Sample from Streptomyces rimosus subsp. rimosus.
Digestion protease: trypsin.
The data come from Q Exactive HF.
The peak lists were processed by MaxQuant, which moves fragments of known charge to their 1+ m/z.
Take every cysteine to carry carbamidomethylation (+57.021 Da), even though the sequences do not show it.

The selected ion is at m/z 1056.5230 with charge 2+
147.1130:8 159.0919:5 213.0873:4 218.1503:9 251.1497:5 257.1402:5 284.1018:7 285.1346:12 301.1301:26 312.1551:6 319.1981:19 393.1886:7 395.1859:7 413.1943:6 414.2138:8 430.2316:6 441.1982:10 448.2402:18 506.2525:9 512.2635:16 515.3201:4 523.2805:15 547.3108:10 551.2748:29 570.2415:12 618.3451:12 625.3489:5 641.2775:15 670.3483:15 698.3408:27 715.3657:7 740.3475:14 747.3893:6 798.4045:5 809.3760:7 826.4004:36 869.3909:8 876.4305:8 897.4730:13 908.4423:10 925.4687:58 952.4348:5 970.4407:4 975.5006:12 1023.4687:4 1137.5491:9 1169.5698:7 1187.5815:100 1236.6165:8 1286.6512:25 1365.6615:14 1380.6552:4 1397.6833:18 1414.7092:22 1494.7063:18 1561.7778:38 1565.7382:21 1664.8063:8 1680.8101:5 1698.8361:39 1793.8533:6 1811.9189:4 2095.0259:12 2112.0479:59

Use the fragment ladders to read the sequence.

The precursor appears at m/z 1056.5230 with charge 2+; its neutral mass is 2111.031 Da.

The y ions, taken from the C-terminus, build up from water plus a proton (19.018):
y1 147.1130: +128.0952 = K
y2 218.1503: +71.0373 = A
y3 319.1981: +101.0478 = T
y4 448.2402: +129.0421 = E
y5 547.3108: +99.0706 = V
y6 618.3451: +71.0343 = A
y7 747.3893: +129.0442 = E
y8 876.4305: +129.0412 = E
y9 975.5006: +99.0701 = V
y11 1187.5815: +212.0809 = a mass that would fit D + P
y12 1286.6512: +99.0697 = V
y13 1414.7092: +128.0580 = Q
y14 1561.7778: +147.0686 = F
y15 1698.8361: +137.0583 = H
y16 1811.9189: +113.0828 = L/I
Remainder from the last y ion to MH+: 300.12 = a mass that would fit H + Y, or N + W

b ladder from the N-terminus, baseline proton = 1.007:
b2 301.1301: +300.1228 = a mass that would fit H + Y, or N + W
b3 414.2138: +113.0837 = L/I
b4 551.2748: +137.0610 = H
b5 698.3408: +147.0660 = F
b6 826.4004: +128.0596 = Q
b7 925.4687: +99.0683 = V
b9 1137.5491: +212.0804 = a mass that would fit D + P
b10 1236.6165: +99.0674 = V
b11 1365.6615: +129.0450 = E
b12 1494.7063: +129.0448 = E
b13 1565.7382: +71.0319 = A
b14 1664.8063: +99.0681 = V
b15 1793.8533: +129.0470 = E
Remaining mass between the last b ion and MH+ - H2O: 300.17 = a gap of unknown composition

These singly charged ions give only part of the sequence: [gap 300.1228]LHFQV[gap 212.0804]VEEAVETAK. Any L could be I.

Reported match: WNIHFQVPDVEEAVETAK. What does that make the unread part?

WN weighs 300.122, for the gap of 300.1228.
PD weighs 212.080, for the gap of 212.0804.
Whole peptide: calculated 2111.032 Da, measured 2111.031.

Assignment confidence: confident
Fragment annotation:
147.1130	y1+
218.1503	y2+
319.1981	y3+
448.2402	y4+
547.3108	y5+
618.3451	y6+
747.3893	y7+
876.4305	y8+
975.5006	y9+
1187.5815	y11+
1286.6512	y12+
1414.7092	y13+
1561.7778	y14+
1698.8361	y15+
1811.9189	y16+
301.1301	b2+
414.2138	b3+
551.2748	b4+
698.3408	b5+
826.4004	b6+
925.4687	b7+
1137.5491	b9+
1236.6165	b10+
1365.6615	b11+
1494.7063	b12+
1565.7382	b13+
1664.8063	b14+
1793.8533	b15+
430.2316	y4-H2O+
1169.5698	y11-H2O+
1397.6833	y13-NH3+
284.1018	b2-NH3+
809.3760	b6-NH3+
908.4423	b7-NH3+
523.2805	a4+
670.3483	a5+
798.4045	a6+
897.4730	a7+
2112.0479	prec+
213.0873	int. PD
251.1497	int. IH
257.1402	int. HF-CO
285.1346	int. HF
312.1551	int. VPD
413.1943	int. HFQ
441.1982	int. PDVE
512.2635	int. NIHF
570.2415	int. PDVEE
641.2775	int. PDVEEA
159.0919	imm(W)